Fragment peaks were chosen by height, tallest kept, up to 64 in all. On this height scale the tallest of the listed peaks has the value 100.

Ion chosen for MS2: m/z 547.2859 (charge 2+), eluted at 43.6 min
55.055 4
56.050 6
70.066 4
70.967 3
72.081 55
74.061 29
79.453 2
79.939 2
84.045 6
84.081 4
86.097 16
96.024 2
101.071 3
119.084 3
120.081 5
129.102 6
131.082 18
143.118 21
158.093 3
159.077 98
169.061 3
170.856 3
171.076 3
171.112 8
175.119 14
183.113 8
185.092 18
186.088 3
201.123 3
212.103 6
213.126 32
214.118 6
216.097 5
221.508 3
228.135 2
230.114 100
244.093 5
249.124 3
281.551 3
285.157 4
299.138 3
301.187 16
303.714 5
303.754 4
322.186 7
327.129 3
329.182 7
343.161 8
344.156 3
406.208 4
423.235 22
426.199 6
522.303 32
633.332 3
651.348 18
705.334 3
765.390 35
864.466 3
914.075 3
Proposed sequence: TGAVNEVTFR
Confidence: confident
Other contenders: -
Modified residues: none; Elemental formula: C47H76N14O16; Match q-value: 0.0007; Species: Fructobacillus tropaeoli; Observed mass: 1092.557 Da
Ion assignments: immonium V at 72.08 | a(1) at 74.06 | immonium E-H2O at 84.05 | immonium F at 120.08 | a(2) at 131.08 | int. AV-CO at 143.12 | y(1)-NH3 at 158.09 | b(2) at 159.08 | int. AV at 171.11 | y(1) at 175.12 | int. VT-H2O at 183.11 | int. VT at 201.12 | b(3)-H2O at 212.10 | int. VN at 214.12 | int. NE-CO at 216.10 | int. GAV at 228.14 | b(3) at 230.11 | int. NE at 244.09 | int. TF at 249.12 | int. AVN at 285.16 | a(4) at 301.19 | y(2) at 322.19 | b(4) at 329.18 | int. VNE at 343.16 | y(3)-NH3 at 406.21 | y(3) at 423.24 | b(5)-NH3 at 426.20 | y(4) at 522.30 | y(5)-H2O at 633.33 | y(5) at 651.35 | y(6) at 765.39 | y(7) at 864.47

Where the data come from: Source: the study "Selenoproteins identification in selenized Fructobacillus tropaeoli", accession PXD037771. Sample origin: Fructobacillus tropaeoli. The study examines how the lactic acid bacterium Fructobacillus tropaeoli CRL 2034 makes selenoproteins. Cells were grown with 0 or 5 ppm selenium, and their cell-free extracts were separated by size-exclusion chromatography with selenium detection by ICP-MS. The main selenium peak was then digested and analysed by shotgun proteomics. The peptides come from proteins digested with trypsin. Which instrument and fragmentation? Q Exactive HF and HCD.